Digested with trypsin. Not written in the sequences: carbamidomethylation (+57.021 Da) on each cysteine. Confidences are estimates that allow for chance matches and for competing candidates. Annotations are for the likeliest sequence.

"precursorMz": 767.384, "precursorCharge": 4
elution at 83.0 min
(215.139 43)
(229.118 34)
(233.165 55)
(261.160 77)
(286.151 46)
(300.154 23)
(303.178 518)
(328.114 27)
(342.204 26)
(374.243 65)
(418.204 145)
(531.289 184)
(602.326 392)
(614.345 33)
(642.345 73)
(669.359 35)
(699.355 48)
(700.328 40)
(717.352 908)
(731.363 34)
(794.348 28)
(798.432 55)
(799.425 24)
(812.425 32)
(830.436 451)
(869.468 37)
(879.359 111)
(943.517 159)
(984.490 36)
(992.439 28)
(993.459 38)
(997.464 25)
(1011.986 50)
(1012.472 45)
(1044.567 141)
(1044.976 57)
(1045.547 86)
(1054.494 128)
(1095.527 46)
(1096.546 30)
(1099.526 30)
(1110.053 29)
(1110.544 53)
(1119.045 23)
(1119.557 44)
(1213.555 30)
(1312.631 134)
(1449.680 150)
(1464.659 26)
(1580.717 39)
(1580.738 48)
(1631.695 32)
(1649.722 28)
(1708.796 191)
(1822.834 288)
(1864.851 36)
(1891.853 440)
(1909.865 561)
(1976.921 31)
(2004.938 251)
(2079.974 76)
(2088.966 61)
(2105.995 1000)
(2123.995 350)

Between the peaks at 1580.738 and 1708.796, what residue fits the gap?
The gap comes to 128.058. The residue that fits is glutamine (Q), residue mass 128.059.

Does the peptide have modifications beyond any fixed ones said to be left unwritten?
None.

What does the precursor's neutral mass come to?
Neutral mass = 4 × (m/z − 1.00728) = 3065.507 Da.

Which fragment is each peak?
- 303.18: y2
- 418.20: y3
- 531.29: y4
- 602.33: y5
- 717.35: y6
- 830.44: y7
- 943.52: y8
- 1044.57: y9
- 261.16: b2
- 374.24: b3
- 642.35: b5
- 798.43: b7
- 869.47: b8
- 984.49: b9
- 1099.53: b10
- 1213.56: b11
- 1312.63: b12
- 1449.68: b13
- 1580.74: b14
- 1708.80: b15
- 1822.83: b16
- 1909.87: b17
- 1011.99: b18(2+)
- 2124.00: b19
- 1119.05: b20(2+)
- 286.15: y2-NH3
- 700.33: y6-NH3
- 812.43: y7-H2O
- 1891.85: b17-H2O
- 2004.94: b18-H2O
- 2106.00: b19-H2O
- 233.17: a2
- 614.35: a5
- 215.14: internal-LT
- 229.12: internal-LD
- 300.15: internal-LDA
- 342.20: internal-LLD

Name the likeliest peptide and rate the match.
FLLMHGVADDNVHMQNSLTLLDALDQR
Posterior probability: 99%
Lower-ranked matches: none in contention